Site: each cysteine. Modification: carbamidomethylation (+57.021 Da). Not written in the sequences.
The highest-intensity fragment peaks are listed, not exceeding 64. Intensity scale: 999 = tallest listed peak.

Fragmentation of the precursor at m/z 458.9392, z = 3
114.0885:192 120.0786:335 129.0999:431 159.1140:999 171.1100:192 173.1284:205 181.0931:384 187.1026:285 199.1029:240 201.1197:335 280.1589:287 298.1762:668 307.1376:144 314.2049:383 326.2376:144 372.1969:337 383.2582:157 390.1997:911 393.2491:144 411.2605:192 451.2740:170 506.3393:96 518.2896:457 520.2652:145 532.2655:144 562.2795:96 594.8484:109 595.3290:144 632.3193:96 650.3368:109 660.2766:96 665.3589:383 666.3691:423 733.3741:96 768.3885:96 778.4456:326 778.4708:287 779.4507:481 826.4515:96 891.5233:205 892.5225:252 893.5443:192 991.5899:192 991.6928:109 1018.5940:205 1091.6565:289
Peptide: SVPTVIIFKGGEK (confident, 99%)
Modified residues: none | Chemical formula: C64H107N15O18 | Calculated monoisotopic mass: 1373.7919 Da | Error: +2.8 ppm | Explained intensity: 43% | Bond coverage: 7 of 12 | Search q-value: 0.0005 | Observed mass: 1373.796 Da | Residues whose order the peaks leave open: S1-V2, T4-V5, G10-K13
Explained peaks: 120.0786 is Imm-F, 159.1140 is a2, 298.1762 is internal-VPT, 314.2049 is internal-TVI, 390.1997 is y4, 411.2605 is internal-PTVI, 518.2896 is y5, 594.8484 is y11^2, 665.3589 is y6, 778.4456 is y7, 891.5233 is y8, 1091.6565 is y10

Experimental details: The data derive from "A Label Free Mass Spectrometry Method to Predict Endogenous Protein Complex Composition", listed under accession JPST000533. The biological material was derived from Arabidopsis thaliana. Protease used: trypsin.